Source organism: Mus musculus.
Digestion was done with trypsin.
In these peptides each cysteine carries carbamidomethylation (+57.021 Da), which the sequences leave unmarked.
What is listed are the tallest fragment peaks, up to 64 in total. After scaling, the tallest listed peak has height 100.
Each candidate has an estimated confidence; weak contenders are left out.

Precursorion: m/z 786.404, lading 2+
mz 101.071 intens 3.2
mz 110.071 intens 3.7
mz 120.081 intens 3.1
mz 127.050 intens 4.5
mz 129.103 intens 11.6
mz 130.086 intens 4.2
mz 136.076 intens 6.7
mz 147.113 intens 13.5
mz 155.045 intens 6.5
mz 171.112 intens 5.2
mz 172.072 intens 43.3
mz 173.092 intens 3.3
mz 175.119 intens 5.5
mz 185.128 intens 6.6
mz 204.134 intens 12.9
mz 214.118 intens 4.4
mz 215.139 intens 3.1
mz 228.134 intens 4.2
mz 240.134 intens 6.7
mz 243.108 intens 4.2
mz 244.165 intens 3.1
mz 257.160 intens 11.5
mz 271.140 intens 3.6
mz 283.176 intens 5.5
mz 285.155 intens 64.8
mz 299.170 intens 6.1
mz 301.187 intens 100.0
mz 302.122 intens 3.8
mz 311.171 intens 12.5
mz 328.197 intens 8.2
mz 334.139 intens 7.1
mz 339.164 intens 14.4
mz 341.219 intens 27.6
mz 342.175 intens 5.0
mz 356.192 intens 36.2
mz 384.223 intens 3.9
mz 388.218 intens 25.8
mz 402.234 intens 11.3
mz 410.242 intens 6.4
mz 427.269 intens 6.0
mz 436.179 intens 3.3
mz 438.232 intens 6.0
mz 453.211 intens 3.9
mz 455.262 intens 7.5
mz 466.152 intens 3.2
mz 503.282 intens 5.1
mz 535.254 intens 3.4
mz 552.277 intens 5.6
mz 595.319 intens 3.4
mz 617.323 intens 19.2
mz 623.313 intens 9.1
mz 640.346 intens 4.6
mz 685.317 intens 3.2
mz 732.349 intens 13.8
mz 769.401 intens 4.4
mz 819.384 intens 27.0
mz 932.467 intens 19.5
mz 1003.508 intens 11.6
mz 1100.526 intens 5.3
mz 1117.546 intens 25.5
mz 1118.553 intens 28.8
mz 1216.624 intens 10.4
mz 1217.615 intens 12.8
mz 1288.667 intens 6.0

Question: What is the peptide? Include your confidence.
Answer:
1) GNLAVNALSN(deam)NTTPGK, probability 0.95

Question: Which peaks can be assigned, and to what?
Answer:
301.187: y3
285.155: b3
172.072: b2
356.192: b4
1118.553: y11 iso1
819.384: y8
1117.546: y11
932.467: y9
617.323: y6
339.164: b4-NH3
732.349: y7
147.113: y1
204.134: y2
1003.508: y10
129.103: y1-H2O
257.160: a3
402.234: y4
1216.624: y12
623.313: b7-NH3
328.197: a4
455.262: b5
185.128: LA internal
155.045: b2-NH3
299.170: NLA internal
438.232: b5-NH3
427.269: a5
552.277: b6-NH3
283.176: y3-H2O
1100.526: y11-NH3
171.112: AV internal
503.282: y5
640.346: b7
214.118: VN internal
228.134: NL internal
130.086: y1-NH3
384.223: y4-H2O

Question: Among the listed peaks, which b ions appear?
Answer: b2, b3, b4, b5 and b7.

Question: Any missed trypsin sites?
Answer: None present.